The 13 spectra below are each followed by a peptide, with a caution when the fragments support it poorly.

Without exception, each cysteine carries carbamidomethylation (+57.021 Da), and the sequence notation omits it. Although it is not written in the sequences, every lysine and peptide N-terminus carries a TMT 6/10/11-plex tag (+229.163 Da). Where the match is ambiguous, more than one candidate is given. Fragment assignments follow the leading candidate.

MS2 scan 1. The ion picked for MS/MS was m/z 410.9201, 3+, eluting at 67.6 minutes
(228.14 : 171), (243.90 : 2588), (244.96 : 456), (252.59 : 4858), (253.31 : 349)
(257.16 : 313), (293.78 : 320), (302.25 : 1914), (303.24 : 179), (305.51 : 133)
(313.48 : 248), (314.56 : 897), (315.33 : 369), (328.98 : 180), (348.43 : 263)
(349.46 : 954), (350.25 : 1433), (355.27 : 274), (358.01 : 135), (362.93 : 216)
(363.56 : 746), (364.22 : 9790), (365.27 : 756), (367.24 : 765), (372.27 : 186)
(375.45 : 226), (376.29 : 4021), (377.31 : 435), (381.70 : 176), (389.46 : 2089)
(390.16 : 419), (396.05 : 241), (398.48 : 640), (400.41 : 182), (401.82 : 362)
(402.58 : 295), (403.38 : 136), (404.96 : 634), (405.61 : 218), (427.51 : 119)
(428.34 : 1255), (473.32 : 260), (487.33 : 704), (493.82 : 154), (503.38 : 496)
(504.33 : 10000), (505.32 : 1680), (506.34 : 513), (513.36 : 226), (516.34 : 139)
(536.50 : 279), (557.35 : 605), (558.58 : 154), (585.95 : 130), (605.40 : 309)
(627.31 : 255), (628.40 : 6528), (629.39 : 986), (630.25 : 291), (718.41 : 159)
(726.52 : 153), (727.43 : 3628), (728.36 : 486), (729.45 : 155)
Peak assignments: 302.25 (y3++) | 314.56 (b4++) | 364.22 (b5++) | 376.29 (y1) | 377.31 (y1 isotope) | 428.34 (b2 or b6++) | 487.33 (y2-NH3) | 504.33 (y2) | 505.32 (y2 isotope) | 557.35 (b3) | 628.40 (b4) | 629.39 (b4 isotope) | 727.43 (b5) | 728.36 (b5 isotope)
Interpretation: TPEAVQK [45%]; alternatively VPSDVQK [15%]
More than one peptide fits the precursor and some of the fragments.

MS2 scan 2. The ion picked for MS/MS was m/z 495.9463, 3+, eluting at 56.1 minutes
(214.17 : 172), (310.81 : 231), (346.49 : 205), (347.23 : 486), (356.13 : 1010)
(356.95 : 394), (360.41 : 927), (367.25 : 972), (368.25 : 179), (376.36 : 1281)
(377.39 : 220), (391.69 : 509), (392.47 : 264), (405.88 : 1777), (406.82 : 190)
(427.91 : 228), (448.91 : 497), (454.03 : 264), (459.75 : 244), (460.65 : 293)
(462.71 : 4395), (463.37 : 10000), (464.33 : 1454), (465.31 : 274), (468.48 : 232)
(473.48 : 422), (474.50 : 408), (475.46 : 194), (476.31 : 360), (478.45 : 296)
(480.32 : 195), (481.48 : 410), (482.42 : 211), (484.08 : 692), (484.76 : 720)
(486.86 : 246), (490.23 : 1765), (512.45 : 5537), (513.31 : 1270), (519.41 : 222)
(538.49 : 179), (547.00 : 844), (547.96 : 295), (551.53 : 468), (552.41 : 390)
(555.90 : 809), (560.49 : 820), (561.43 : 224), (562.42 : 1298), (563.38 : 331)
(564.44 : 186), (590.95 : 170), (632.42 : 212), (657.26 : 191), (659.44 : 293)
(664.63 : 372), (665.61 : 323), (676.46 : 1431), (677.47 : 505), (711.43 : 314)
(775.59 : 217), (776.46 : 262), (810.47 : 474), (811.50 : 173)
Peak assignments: 356.13 (b4++) | 367.25 (b1) | 368.25 (b1 isotope) | 376.36 (y1) | 377.39 (y1 isotope) | 405.88 (b5++) | 462.71 (b6++) | 463.37 (y2) | 468.48 (y6++) | 490.23 (precursor-H2O+++) | 512.45 (b7++) | 547.00 (b8-H2O++) | 555.90 (b8++) | 560.49 (y8++) | 562.42 (y3) | 563.38 (y3 isotope) | 676.46 (y4) | 677.47 (y4 isotope) | 711.43 (b4) | 775.59 (y5) | 810.47 (b5) | 811.50 (b5 isotope)
Interpretation: HPSCVNVSK [99%]
Source protein: Cell surface hyaluronidase CEMIP2 (CEMIP2, Q9UHN6); Position in protein: 975-983

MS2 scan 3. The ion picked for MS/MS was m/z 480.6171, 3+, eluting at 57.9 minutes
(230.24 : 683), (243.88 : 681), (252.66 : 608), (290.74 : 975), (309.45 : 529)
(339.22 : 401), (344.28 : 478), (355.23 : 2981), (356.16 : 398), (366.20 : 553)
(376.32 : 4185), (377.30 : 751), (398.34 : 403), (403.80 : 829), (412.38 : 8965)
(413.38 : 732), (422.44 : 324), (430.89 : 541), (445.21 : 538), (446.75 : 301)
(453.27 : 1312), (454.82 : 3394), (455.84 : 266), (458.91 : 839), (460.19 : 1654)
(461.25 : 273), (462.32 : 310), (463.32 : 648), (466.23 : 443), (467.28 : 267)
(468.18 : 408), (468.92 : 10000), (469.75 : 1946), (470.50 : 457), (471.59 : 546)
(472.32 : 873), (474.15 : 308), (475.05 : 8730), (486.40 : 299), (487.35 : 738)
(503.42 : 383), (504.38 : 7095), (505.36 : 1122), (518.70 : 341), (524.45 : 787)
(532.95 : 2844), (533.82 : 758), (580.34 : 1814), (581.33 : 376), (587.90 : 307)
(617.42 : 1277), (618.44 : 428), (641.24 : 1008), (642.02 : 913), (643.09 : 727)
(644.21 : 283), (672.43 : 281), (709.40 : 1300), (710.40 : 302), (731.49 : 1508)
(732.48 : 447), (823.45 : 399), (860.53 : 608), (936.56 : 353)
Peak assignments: 290.74 (b3++) | 344.28 (b1) | 355.23 (b4++) | 376.32 (y1) | 377.30 (y1 isotope) | 412.38 (b5++) | 430.89 (y5++) | 453.27 (a2) | 463.32 (b2-H2O) | 468.92 (b6++) | 487.35 (y2-NH3) | 504.38 (y2) | 505.36 (y2 isotope) | 532.95 (b7++) | 580.34 (b3) | 581.33 (b3 isotope) | 617.42 (y3) | 618.44 (y3 isotope) | 709.40 (b4) | 710.40 (b4 isotope) | 731.49 (y4) | 732.48 (y4 isotope) | 823.45 (b5) | 860.53 (y5) | 936.56 (b6)
Interpretation: NHVENLQK [99%]
Source protein: S-adenosylmethionine-dependent nucleotide dehydratase RSAD2 (RSAD2, Q8WXG1); Position in protein: 199-206

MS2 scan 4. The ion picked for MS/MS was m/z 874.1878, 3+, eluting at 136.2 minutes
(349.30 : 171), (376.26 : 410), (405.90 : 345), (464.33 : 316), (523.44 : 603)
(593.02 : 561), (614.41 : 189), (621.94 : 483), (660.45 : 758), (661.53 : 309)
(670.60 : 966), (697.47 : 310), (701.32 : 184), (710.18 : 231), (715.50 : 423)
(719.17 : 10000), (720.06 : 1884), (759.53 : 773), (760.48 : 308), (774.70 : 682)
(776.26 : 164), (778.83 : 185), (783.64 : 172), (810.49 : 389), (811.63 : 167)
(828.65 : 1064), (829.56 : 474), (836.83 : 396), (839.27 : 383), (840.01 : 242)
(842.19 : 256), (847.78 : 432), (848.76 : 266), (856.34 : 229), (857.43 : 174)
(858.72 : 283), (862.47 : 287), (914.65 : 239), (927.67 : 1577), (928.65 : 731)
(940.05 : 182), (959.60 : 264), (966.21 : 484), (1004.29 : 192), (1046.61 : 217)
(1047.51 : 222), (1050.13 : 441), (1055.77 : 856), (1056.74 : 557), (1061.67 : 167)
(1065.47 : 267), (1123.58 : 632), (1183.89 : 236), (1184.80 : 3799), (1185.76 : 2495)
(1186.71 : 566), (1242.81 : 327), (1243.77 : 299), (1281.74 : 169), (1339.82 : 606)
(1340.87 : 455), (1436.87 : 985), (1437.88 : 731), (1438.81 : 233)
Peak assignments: 376.26 (y1) | 523.44 (y2) | 621.94 (y9++) | 660.45 (y3) | 670.60 (y10++) | 697.47 (b5-H2O) | 715.50 (b5) | 719.17 (y11++) | 759.53 (y4) | 760.48 (y4 isotope) | 810.49 (b6-H2O) | 811.63 (b6-H2O isotope) | 828.65 (b6) | 829.56 (b6 isotope) | 847.78 (y13++) | 858.72 (y5) | 927.67 (b7) | 928.65 (b7 isotope) | 959.60 (y6) | 1046.61 (y7) | 1055.77 (b8) | 1056.74 (b8 isotope) | 1184.80 (b9) | 1185.76 (b9 isotope) | 1242.81 (y9) | 1243.77 (y9 isotope) | 1281.74 (b10) | 1339.82 (y10) | 1340.87 (y10 isotope) | 1436.87 (y11) | 1437.88 (y11 isotope)
Interpretation: ALSITLVQEPPPVSTVVHFK [99%]
Source protein: Tensin-3 (TNS3, Q68CZ2); Position in protein: 1333-1352

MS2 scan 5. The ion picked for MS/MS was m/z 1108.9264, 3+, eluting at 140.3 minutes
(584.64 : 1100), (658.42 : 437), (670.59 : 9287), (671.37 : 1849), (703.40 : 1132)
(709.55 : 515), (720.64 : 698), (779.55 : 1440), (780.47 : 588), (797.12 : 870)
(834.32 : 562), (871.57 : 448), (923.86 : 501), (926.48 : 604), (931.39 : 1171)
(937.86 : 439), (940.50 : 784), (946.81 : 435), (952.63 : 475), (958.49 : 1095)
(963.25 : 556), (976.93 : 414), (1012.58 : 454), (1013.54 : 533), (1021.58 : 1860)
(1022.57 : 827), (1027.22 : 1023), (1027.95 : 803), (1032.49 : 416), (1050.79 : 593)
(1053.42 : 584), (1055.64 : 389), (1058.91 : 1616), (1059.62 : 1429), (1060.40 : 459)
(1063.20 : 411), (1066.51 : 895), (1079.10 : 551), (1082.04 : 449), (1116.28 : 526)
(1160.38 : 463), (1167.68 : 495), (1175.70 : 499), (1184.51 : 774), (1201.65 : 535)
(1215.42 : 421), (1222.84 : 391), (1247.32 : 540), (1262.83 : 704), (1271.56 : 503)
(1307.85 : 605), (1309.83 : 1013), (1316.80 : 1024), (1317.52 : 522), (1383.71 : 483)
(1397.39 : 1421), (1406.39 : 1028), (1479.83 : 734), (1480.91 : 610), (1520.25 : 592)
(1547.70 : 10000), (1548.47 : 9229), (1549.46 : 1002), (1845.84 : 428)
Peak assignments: 670.59 (y19+++) | 703.40 (b5) | 779.55 (y7) | 780.47 (y7 isotope) | 797.12 (y15++) | 871.57 (b7) | 940.50 (b8-H2O) | 958.49 (b8) | 1022.57 (y9) | 1201.65 (b11) | 1222.84 (y11) | 1309.83 (y12) | 1316.80 (b12) | 1479.83 (y14) | 1480.91 (y14 isotope) | 1845.84 (b17)
Interpretation: EGSLSPASVGSDTLSDLGISSLQDGLALHIR [90%]
Source protein: Acetyl-CoA carboxylase 1 (ACACA, Q13085); Position in protein: 46-76

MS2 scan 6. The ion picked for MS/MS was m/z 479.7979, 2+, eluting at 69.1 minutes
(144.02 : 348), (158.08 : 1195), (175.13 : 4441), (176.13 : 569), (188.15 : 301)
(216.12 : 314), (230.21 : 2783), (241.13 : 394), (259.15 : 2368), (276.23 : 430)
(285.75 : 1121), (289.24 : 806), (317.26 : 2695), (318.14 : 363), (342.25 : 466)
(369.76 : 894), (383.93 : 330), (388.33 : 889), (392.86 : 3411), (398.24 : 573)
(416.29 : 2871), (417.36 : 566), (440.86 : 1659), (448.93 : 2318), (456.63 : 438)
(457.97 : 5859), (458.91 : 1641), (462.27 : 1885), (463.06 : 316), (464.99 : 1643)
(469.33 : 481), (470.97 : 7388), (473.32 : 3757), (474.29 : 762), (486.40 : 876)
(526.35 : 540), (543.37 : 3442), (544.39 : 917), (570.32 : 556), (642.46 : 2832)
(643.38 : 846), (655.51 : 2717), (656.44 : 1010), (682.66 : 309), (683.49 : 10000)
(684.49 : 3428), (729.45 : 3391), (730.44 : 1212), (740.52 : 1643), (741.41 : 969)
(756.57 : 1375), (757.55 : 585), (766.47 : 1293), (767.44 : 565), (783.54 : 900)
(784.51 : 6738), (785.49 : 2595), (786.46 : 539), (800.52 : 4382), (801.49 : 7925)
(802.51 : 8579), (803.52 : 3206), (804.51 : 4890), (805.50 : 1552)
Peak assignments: 158.08 (y1-NH3) | 175.13 (y1) | 259.15 (y2-NH3) | 276.23 (y2) | 289.24 (a1) | 317.26 (b1) | 388.33 (a2) | 398.24 (b2-H2O) | 416.29 (b2) | 417.36 (b2 isotope) | 469.33 (y4-NH3) | 470.97 (precursor-H2O++) | 473.32 (b3) | 474.29 (b3 isotope) | 486.40 (y4) | 526.35 (y5-NH3) | 543.37 (y5) | 544.39 (y5 isotope) | 570.32 (b4) | 642.46 (y6) | 643.38 (y6 isotope) | 655.51 (a5) | 683.49 (b5) | 684.49 (b5 isotope) | 766.47 (b6-H2O) | 767.44 (b6-H2O isotope) | 784.51 (b6) | 785.49 (b6 isotope)
Interpretation: SVGPLTR [99%]
Source protein: Ephrin type-A receptor 2 (EPHA2, P29317); Position in protein: 169-175

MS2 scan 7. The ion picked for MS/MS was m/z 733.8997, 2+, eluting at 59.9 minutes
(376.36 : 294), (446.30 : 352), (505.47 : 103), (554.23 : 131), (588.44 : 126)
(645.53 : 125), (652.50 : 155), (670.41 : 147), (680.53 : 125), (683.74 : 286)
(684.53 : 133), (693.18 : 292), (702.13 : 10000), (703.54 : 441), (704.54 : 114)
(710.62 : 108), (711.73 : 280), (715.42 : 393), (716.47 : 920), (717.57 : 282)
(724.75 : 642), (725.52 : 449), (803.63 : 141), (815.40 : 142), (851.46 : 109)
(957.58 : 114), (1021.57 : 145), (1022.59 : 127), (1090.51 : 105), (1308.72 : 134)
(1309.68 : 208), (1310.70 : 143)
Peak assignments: 376.36 (y1) | 446.30 (b2) | 716.47 (b5) | 717.57 (b5 isotope)
Interpretation: TDQAAVM[Oxidation]EK [90%]
Source protein: Inactive tyrosine-protein kinase PEAK1 (PEAK1, Q9H792); Position in protein: 1009-1017

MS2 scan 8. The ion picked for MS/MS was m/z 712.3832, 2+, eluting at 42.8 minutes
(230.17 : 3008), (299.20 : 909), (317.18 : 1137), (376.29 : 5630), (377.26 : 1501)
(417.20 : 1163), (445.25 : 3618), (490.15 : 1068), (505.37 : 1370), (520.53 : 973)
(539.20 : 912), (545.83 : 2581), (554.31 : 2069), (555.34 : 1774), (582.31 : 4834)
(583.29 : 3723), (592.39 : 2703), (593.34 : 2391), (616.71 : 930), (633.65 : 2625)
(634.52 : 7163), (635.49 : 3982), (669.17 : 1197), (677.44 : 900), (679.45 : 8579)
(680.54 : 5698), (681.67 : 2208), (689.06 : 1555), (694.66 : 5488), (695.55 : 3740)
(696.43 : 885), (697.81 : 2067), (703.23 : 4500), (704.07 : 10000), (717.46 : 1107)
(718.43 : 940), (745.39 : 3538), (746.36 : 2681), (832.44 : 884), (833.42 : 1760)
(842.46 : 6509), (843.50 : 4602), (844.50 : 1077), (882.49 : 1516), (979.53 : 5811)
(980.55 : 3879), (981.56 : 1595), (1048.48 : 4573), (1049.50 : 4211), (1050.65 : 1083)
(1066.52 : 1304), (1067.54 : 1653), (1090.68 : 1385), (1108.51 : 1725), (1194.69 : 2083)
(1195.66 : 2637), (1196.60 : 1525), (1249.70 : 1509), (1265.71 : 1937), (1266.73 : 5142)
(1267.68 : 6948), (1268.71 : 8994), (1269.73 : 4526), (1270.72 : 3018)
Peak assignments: 317.18 (b1) | 376.29 (y1) | 377.26 (y1 isotope) | 417.20 (a2) | 445.25 (b2) | 505.37 (y2) | 554.31 (a3) | 582.31 (b3) | 592.39 (y3) | 679.45 (y4) | 703.23 (precursor-H2O++) | 745.39 (b4) | 832.44 (b5) | 842.46 (y5) | 979.53 (y6) | 980.55 (y6 isotope) | 1048.48 (b7)
Interpretation: SQHYSSEK [99%]
Source protein: Monocarboxylate transporter 1 (SLC16A1, P53985); Position in protein: 290-297

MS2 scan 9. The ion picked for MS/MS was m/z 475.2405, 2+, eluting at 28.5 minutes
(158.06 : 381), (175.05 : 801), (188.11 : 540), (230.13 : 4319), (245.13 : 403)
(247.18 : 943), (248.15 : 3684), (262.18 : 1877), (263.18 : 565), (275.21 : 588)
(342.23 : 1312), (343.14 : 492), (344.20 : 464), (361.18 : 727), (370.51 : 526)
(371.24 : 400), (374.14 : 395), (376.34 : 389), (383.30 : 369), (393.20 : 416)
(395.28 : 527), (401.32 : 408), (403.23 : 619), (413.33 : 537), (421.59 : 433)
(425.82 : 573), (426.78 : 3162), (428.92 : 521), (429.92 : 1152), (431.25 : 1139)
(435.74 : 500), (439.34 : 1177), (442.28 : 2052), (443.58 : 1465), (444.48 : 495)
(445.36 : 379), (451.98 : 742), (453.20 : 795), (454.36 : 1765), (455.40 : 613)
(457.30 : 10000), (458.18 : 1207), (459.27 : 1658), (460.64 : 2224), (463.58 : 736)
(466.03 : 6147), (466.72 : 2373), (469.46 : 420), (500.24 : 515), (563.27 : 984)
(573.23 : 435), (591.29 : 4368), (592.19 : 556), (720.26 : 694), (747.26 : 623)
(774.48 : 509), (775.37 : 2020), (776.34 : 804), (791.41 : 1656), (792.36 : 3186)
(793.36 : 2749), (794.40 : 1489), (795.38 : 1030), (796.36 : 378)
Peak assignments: 158.06 (y1-NH3) | 175.05 (y1) | 245.13 (y2-NH3) | 262.18 (y2) | 342.23 (y3-NH3) | 403.23 (a3) | 413.33 (b3-H2O) | 431.25 (b3) | 466.03 (precursor-H2O++) | 563.27 (a4) | 573.23 (b4-H2O) | 591.29 (b4) | 592.19 (b4 isotope) | 775.37 (b6) | 776.34 (b6 isotope)
Interpretation: GGSCPSR [95%]
Source protein: Histone-lysine N-methyltransferase EHMT2 (EHMT2, Q96KQ7); Position in protein: 123-129

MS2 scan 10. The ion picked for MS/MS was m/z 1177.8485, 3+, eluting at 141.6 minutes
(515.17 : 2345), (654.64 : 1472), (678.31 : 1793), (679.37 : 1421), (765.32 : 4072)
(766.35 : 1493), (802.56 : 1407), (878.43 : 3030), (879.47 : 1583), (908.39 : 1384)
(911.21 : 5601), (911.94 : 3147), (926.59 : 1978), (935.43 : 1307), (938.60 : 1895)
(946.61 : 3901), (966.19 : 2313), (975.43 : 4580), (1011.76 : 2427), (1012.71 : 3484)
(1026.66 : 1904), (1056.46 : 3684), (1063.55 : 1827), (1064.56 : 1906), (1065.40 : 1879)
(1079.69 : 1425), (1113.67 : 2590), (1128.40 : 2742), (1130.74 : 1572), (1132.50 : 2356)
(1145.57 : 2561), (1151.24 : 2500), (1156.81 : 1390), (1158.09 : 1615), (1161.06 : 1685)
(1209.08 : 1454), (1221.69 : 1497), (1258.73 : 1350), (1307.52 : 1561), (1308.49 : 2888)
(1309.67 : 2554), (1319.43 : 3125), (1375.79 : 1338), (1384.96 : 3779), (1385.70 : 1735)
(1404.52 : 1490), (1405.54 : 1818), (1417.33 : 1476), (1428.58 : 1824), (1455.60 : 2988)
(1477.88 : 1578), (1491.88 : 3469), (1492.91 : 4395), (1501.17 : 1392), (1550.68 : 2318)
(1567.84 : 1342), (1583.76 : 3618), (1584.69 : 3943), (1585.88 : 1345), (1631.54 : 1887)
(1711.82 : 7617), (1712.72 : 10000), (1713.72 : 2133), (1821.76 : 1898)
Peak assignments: 515.17 (y4) | 678.31 (y5) | 765.32 (y6) | 766.35 (y6 isotope) | 878.43 (y7) | 879.47 (y7 isotope) | 911.21 (y15++) | 946.61 (b14-H2O++) | 966.19 (y16-H2O++) | 975.43 (y16++) | 1063.55 (b7) | 1064.56 (b16++) | 1128.40 (y9) | 1307.52 (b9) | 1404.52 (y11) | 1491.88 (y12) | 1583.76 (b11) | 1584.69 (b11 isotope) | 1711.82 (b12) | 1712.72 (b12 isotope)
Interpretation: VEETDMEDEFEQPTMSFESYLSYDQPR [90%]
Source protein: Elongin-A (ELOA, Q14241); Position in protein: 391-417

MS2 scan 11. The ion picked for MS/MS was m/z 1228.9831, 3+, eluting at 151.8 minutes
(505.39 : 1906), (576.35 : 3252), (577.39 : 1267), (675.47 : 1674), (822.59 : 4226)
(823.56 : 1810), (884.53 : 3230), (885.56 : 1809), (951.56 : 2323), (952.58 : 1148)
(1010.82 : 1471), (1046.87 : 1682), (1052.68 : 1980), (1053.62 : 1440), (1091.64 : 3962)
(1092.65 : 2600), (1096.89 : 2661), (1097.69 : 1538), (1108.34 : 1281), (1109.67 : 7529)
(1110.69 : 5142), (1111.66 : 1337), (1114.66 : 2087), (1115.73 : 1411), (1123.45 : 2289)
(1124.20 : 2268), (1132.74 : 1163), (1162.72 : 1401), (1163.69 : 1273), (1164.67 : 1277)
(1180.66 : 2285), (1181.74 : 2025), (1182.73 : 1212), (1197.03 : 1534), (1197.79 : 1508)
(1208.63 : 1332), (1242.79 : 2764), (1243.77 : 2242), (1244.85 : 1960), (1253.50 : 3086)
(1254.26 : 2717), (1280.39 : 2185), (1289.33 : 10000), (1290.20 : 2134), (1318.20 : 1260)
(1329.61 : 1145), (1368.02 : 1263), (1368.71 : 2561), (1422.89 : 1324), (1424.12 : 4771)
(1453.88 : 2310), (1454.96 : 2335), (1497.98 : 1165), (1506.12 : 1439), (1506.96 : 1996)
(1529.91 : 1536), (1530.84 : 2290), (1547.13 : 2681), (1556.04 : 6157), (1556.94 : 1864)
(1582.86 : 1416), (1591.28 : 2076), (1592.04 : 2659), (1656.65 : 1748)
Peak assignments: 505.39 (y2) | 576.35 (y3) | 577.39 (y3 isotope) | 675.47 (y4) | 822.59 (y5) | 823.56 (y5 isotope) | 884.53 (b6) | 885.56 (b6 isotope) | 951.56 (y6) | 952.58 (y6 isotope) | 1010.82 (b16++) | 1052.68 (y7) | 1053.62 (y7 isotope) | 1091.64 (y8-H2O) | 1096.89 (b18++) | 1109.67 (y8) | 1110.69 (y8 isotope) | 1114.66 (b8) | 1115.73 (b8 isotope) | 1180.66 (y9) | 1181.74 (y9 isotope) | 1242.79 (b9) | 1243.77 (b9 isotope) | 1253.50 (b21++) | 1329.61 (b10) | 1368.02 (b24++) | 1422.89 (y11) | 1506.12 (b26++) | 1529.91 (b12)
Interpretation: LNLQSVTEQSSLDDFLATAELAGTEFVAEK [90%]
Source protein: Large subunit GTPase 1 homolog (LSG1, Q9H089); Position in protein: 48-77

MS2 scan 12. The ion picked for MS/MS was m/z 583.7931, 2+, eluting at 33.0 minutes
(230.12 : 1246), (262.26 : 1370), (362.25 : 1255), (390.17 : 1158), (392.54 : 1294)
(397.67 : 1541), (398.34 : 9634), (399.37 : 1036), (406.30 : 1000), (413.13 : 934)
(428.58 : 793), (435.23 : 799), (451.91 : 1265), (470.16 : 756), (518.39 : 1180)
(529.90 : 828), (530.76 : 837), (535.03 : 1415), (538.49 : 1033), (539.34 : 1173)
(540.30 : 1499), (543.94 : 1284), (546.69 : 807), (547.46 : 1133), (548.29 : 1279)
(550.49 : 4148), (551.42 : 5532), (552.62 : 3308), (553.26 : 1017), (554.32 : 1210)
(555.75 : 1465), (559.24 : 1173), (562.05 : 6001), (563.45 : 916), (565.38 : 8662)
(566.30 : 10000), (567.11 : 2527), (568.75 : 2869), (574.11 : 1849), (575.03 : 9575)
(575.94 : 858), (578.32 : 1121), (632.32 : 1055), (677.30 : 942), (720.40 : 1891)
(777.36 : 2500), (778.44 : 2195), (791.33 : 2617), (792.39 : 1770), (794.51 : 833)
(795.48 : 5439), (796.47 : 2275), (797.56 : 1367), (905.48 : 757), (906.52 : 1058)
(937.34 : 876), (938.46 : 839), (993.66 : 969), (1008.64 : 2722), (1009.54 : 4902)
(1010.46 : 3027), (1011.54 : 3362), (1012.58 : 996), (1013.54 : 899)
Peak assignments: 262.26 (y2) | 362.25 (a1) | 390.17 (b1) | 518.39 (y5) | 548.29 (b3) | 575.03 (precursor-H2O++) | 720.40 (b5) | 777.36 (y8) | 791.33 (b6) | 905.48 (b7)
Interpretation: CTGTAANSR [90%]
Source protein: Protein kinase C delta type (PRKCD, Q05655); Position in protein: 208-216

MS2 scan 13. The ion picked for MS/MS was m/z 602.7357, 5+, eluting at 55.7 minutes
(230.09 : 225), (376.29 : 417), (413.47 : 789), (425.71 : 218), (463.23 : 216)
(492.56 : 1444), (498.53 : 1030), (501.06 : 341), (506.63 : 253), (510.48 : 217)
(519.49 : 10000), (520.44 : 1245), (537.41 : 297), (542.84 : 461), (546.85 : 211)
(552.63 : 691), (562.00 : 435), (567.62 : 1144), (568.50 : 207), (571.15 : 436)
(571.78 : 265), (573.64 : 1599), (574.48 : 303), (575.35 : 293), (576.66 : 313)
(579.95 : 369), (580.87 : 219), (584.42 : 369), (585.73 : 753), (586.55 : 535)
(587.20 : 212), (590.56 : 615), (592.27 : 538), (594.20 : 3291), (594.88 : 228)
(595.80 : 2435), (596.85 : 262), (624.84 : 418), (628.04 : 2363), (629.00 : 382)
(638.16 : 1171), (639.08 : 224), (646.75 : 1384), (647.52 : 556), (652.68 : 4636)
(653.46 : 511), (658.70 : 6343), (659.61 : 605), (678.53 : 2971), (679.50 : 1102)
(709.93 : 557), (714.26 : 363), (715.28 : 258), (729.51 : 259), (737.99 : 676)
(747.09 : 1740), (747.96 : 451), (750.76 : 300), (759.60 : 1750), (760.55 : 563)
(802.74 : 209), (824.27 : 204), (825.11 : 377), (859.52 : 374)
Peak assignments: 376.29 (y1) | 498.53 (y11+++) | 519.49 (b5++) | 573.64 (y13+++) | 628.04 (y9++) | 646.75 (b8++) | 658.70 (y16+++) | 678.53 (y10++) | 747.09 (y11++) | 759.60 (b10++)
Interpretation: THKPDPGTPQHTSSRPPEPQK [99%]
Source protein: Tight junction protein 2 (TJP2, Q9UDY2); Position in protein: 1124-1144

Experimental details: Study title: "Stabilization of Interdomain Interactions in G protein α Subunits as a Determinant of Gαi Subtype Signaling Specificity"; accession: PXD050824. Taxon: Homo sapiens. On-bead tryptic digestion of proximity-labeled proteins, TMT 11-plex labeling, high-pH reversed-phase fractionation into eight fractions; nanoLC C18 50 cm, Orbitrap Fusion with multinotch SPS-MS3 quantitation. The proteins were cleaved with trypsin. Spectra were recorded on Orbitrap Fusion using CID fragmentation. Low-resolution MS/MS; allow 0.5 m/z on fragment masses.